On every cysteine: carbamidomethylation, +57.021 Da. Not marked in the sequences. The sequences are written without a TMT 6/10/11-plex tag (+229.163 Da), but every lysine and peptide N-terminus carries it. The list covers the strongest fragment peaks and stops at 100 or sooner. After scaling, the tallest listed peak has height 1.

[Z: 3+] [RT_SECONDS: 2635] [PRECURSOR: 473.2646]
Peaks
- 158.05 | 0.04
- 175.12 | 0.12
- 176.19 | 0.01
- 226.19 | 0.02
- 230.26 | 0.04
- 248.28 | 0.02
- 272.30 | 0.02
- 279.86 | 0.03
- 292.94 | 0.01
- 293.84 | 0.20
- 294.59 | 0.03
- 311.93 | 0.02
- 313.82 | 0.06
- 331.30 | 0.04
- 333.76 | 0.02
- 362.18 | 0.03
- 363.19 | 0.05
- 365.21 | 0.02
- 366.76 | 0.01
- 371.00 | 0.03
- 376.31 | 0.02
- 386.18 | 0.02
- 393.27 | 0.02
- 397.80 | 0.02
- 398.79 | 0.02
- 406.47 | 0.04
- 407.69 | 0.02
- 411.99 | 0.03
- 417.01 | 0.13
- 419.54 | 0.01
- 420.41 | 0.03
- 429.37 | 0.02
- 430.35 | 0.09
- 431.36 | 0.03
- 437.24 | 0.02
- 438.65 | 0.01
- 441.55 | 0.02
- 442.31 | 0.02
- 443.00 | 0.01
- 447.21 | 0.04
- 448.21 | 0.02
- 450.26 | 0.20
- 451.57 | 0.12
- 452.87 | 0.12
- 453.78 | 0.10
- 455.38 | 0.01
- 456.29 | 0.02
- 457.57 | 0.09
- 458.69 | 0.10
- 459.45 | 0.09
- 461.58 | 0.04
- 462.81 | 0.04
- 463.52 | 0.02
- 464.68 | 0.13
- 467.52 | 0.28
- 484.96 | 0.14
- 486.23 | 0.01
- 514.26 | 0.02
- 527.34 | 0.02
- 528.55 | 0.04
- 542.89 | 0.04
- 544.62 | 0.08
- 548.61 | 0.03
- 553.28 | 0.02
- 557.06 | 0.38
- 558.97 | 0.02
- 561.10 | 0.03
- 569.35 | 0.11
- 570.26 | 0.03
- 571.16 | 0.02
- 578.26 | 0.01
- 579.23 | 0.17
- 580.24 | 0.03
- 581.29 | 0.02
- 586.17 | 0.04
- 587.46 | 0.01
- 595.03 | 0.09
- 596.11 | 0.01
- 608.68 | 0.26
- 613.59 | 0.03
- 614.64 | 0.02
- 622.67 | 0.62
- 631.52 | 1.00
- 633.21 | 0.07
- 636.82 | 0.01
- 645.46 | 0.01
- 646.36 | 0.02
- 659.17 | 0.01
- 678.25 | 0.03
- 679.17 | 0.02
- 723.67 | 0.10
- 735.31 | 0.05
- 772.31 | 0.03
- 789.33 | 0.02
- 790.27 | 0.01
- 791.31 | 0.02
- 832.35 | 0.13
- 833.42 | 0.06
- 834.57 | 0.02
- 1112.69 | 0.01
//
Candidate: TVRPGVESGMR (0.99)
Precursor error: +0.7 ppm
Bond coverage: 10 of 10
Organism: Paratrimastix pyriformis
Peak assignments: {"y1": 175.12, "y3": 363.19, "y4": 450.26, "y5": 579.23, "y6": 678.25, "y7": 735.31, "y8": 832.35, "y8^2+": 417.01, "y10^2+": 544.62, "b1": 331.30, "b2": 430.35, "b3^2+": 293.84, "b6^2+": 420.41, "b7^2+": 484.96, "b8^2+": 528.55, "b9^2+": 557.06, "b10^2+": 622.67, "y1-NH3": 158.05, "b3-NH3": 569.35, "parent-H2O^3+": 467.52, "b2 isotope": 431.36, "b3-NH3 isotope": 570.26, "y5 isotope": 580.24, "y6 isotope": 679.17, "y8 isotope": 833.42}

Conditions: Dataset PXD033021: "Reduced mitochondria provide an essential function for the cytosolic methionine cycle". The sample originates from Paratrimastix pyriformis. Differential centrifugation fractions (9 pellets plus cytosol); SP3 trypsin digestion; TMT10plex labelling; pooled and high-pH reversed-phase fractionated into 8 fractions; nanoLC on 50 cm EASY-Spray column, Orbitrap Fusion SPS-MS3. Conditions of this sample: material: cells; tmt channels: differential centrifugation subcellular fractions (LOPIT). The proteins had been digested by trypsin. Peptides were fragmented with CID and the spectra were recorded on Orbitrap Fusion. The fragment scans are low resolution (about ±0.5 m/z).